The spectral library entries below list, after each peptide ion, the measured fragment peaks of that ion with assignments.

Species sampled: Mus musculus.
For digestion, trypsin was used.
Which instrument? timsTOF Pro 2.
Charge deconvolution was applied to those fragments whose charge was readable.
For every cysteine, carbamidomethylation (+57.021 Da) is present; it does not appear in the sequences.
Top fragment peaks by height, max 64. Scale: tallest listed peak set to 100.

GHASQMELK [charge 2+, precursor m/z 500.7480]
244.165; 3
251.102; 3
260.194; 5 y2
266.122; 2 b3
336.117; 4
338.180; 14
341.218; 5
382.135; 3
440.271; 4
457.220; 3
479.187; 12
481.212; 6 b5
491.741; 10 prec-18^2+
492.251; 13
498.742; 4
509.765; 6
520.275; 5 y4
554.355; 4
569.261; 10
582.250; 16
600.308; 8
608.388; 5
612.251; 12 b6
622.403; 3
648.333; 6 y5
658.331; 13
660.307; 12
665.407; 17
666.435; 4
713.305; 5
719.306; 27
732.397; 13
735.366; 28 y6
741.295; 14 b7
753.390; 13
753.468; 26
772.375; 54
781.439; 7
785.388; 6
798.356; 5
806.406; 53 y7
816.361; 100
837.458; 23
852.536; 4
854.381; 5 b8
862.520; 6
890.525; 7
896.466; 6
900.470; 26
910.448; 4
935.575; 10
943.465; 20 y8
947.448; 5
957.465; 4
965.445; 19
987.512; 12
997.538; 16
1001.583; 20
1004.506; 30
1008.518; 49
1010.464; 5
1013.541; 60
1017.472; 23
1321.717; 6
How sure: very strong

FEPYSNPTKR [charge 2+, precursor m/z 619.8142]
249.122; 4 a2
277.116; 3 b2
374.168; 3 b3
384.215; 2
413.188; 3
433.222; 2 y7^2+
441.170; 2
473.741; 3
489.221; 3
490.262; 2
501.312; 6 y4
503.273; 2
506.787; 2
512.268; 2
517.260; 2
536.286; 3
554.795; 2
573.305; 1
581.243; 2
588.322; 2
609.794; 2
614.250; 2
615.359; 2 y5
631.320; 2
685.347; 2
702.391; 7 y6
789.360; 4
813.395; 2
823.466; 6
860.395; 2
863.374; 2
865.453; 4 y7
923.450; 2
960.520; 7
962.502; 100 y8
976.427; 1
977.434; 4
1000.542; 2
1006.439; 2
1009.446; 4
1020.518; 2
1024.499; 4
1039.510; 6
1073.539; 4 y9-18
1076.573; 12
1086.473; 2
1089.572; 5
1091.547; 2 y9
1102.594; 2
1121.590; 4
1129.549; 2
1154.584; 27
1166.578; 7
1184.593; 28
1202.614; 12
1220.613; 10
1234.563; 11
1235.648; 33
1238.616; 71 prec
1241.578; 11
1248.624; 10
1251.583; 24
1256.692; 9
1259.582; 8
How sure: very strong

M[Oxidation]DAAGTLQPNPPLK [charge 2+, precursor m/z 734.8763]
263.064; 5
283.123; 3
334.103; 7 b3
405.139; 5 b4
415.193; 4
439.227; 8
446.239; 4
454.302; 8 y4
462.165; 5 b5
545.201; 3 b6-18
563.209; 6 b6
608.319; 3
609.329; 6
621.304; 12
658.283; 3 b7-18
665.395; 28 y6
676.295; 8 b7
693.321; 4
702.875; 7 prec-64^2+
732.378; 5
737.383; 5
740.845; 6
740.867; 5
741.852; 13
742.339; 27
777.388; 4
786.343; 7 b8-18
793.455; 13 y7
804.350; 10 b8
830.473; 3
836.430; 4
873.462; 4
958.522; 3
982.472; 4
1015.460; 6 b10
1034.531; 3
1064.620; 8 y10
1065.601; 3
1069.509; 3
1095.477; 5 b11-17
1135.654; 6 y11
1160.448; 3
1162.545; 3
1165.603; 5
1179.593; 10
1191.637; 3
1280.622; 3
1293.651; 9
1302.579; 9
1350.684; 4
1361.639; 3
1375.676; 3
1417.692; 6
1419.667; 6
1450.724; 12
1456.646; 8
1465.668; 47
1468.736; 100 prec
1473.654; 9
1475.769; 37
1476.687; 32
1484.668; 63
1489.685; 9
1493.763; 28
How sure: very strong

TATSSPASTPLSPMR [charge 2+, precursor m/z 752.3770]
311.170; 6
315.128; 5
343.158; 4 b4-18
403.209; 5 y3
412.181; 6
428.211; 4
430.191; 11 b5-18
436.228; 3
448.203; 8 b5
469.240; 5
487.250; 5
523.261; 17
570.284; 7
588.298; 3
651.320; 40
653.830; 8
658.314; 4
666.332; 5 y13^2+
675.329; 4
700.379; 17 y6
730.372; 12
737.374; 10
743.370; 10 prec-18^2+
755.375; 4
761.869; 5
774.396; 5
786.362; 6 b9-18
801.414; 14
804.373; 3 b9
849.457; 12
856.467; 3
873.464; 8
888.458; 6 y8
936.491; 19
1001.521; 4
1037.537; 28
1056.547; 44 y10
1077.469; 4
1102.539; 12
1103.557; 3
1138.586; 10
1143.580; 11 y11
1177.595; 4
1195.607; 24
1230.618; 5 y12
1274.567; 3
1276.613; 8
1292.612; 3
1313.641; 4 y13-18
1323.664; 47
1332.658; 7
1406.685; 10
1424.710; 22
1457.677; 4
1464.685; 3
1467.727; 8
1480.619; 7
1486.746; 24
1498.643; 15
1505.763; 74
1513.744; 15
1518.707; 4
1523.780; 100
1528.720; 7
How sure: very strong